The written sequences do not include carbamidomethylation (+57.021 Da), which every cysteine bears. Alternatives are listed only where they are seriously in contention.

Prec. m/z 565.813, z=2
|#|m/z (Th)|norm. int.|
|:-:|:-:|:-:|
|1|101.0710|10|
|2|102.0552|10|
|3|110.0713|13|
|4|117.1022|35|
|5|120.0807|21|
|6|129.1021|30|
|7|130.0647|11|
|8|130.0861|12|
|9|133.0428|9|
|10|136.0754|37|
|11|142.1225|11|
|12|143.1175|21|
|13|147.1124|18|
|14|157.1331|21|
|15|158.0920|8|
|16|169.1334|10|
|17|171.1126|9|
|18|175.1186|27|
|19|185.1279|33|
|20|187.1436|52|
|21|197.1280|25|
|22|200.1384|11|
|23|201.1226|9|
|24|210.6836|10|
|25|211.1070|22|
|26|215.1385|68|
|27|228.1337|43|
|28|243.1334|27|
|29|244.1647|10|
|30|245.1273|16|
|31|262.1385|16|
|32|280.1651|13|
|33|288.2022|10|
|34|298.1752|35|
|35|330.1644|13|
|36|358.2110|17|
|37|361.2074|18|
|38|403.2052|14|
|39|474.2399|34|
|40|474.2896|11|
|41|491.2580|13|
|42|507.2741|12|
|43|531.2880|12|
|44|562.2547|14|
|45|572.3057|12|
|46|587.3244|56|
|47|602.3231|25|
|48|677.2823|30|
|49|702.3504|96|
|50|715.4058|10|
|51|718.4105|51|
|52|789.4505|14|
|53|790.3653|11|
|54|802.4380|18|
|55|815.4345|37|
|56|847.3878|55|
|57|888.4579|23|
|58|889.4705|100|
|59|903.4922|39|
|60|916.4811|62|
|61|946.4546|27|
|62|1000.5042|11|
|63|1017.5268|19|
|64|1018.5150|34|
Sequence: LTTLDLANNR, secure
Elemental formula: C47H83N15O17
Calculated mass: 1129.6091 Da
Intensity explained: 35%
Cleavages seen: 8 of 9
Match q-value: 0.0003
Neutral mass: 1129.611 Da
Peak annotations: 158.0920 [y(1)-NH3+] | 175.1186 [y(1)+] | 187.1436 [a(2)+] | 197.1280 [b(2)-H2O+] | 215.1385 [b(2)+] | 298.1752 [b(3)-H2O+] | 330.1644 [int TLD] | 403.2052 [y(3)+] | 474.2399 [y(4)+] | 587.3244 [y(5)+] | 702.3504 [y(6)+] | 815.4345 [y(7)+] | 916.4811 [y(8)+] | 1000.5042 [y(9)-NH3+] | 1017.5268 [y(9)+]

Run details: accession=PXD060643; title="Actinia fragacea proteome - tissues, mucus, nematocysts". Sample origin: Actinia fragacea. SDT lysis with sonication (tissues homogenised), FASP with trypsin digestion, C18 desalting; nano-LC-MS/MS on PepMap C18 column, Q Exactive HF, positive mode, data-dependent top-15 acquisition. Sample conditions: material: nematocysts; extract: SDT buffer protein extract, trypsin digest. Proteins were digested with trypsin. Spectra from Q Exactive HF.